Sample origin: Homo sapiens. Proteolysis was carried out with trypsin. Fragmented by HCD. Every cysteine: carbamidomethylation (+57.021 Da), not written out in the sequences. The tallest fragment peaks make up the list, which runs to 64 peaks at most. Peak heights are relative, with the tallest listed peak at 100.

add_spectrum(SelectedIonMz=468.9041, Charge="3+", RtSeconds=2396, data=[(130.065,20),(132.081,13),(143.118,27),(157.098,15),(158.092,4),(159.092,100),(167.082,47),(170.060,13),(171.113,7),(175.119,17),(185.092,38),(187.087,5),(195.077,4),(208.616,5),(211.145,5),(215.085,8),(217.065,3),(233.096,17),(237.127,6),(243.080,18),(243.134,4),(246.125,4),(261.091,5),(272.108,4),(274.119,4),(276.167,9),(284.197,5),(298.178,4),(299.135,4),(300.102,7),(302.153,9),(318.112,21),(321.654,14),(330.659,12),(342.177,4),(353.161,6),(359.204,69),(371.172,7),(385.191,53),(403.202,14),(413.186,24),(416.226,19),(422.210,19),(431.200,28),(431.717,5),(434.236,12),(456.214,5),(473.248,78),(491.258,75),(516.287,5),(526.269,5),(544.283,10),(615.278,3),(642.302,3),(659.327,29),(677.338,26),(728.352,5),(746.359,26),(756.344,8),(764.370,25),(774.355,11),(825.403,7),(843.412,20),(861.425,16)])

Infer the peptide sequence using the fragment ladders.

The neutral mass calculated from the precursor m/z 468.9041 and charge 3+ is 1403.690 Da.

The y-ion series, read from the C-terminus, with a start of 19.018 (water plus a proton):
y1 175.119: +156.101 = R
y2 276.167: +101.048 = T
y4 434.236: +158.069 = possibly A + S, or G + T (order not shown)
y5 491.258: +57.022 = G
y6 677.338: +186.080 = W
y7 764.370: +87.032 = S
y8 861.425: +97.055 = P
Delta mass, final y ion to intact peptide (MH+): 543.27 = a gap that this step does not resolve

Here is the b series, read from the N-terminus and starting from a proton (1.007):
b2 261.091: +260.084 = possibly E + M (order not shown)
b3 318.112: +57.021 = G
b4 431.200: +113.088 = L/I
b5 544.283: +113.083 = L/I

Together the steps give {260.084}GLLPSWG{158.069}TR, with each open stretch written as its mass. Read L as L or I.

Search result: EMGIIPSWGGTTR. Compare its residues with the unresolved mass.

260.084 = EM (calculated 260.083)
158.069 = GT (calculated 158.069)
Its calculated mass is 1403.687 Da, and the precursor gives 1403.690.

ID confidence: 99%
Assigned peaks:
- 175.119: y1
- 276.167: y2
- 434.236: y4
- 491.258: y5
- 677.338: y6
- 764.370: y7
- 861.425: y8
- 261.091: b2
- 318.112: b3
- 431.200: b4
- 544.283: b5
- 158.092: y1-NH3
- 359.204: y3-H2O
- 416.226: y4-H2O
- 208.616: y4-H2O^2
- 473.248: y5-H2O
- 237.127: y5-H2O^2
- 659.327: y6-H2O
- 330.659: y6-NH3^2
- 746.359: y7-H2O
- 843.412: y8-H2O
- 422.210: y8-H2O^2
- 243.080: b2-H2O
- 300.102: b3-H2O
- 413.186: b4-H2O
- 526.269: b5-H2O
- 233.096: a2
- 403.202: a4
- 516.287: a5
- 143.118: int GI-CO
- 157.098: int PS-CO
- 167.082: int PS-H2O
- 171.113: int GI
- 185.092: int PS
- 211.145: int IP
- 246.125: int SW-CO
- 274.119: int SW
- 284.197: int GII
- 298.178: int IPS
- 302.153: int MGI
- 353.161: int PSW-H2O
- 371.172: int PSW
- 159.092: immonium W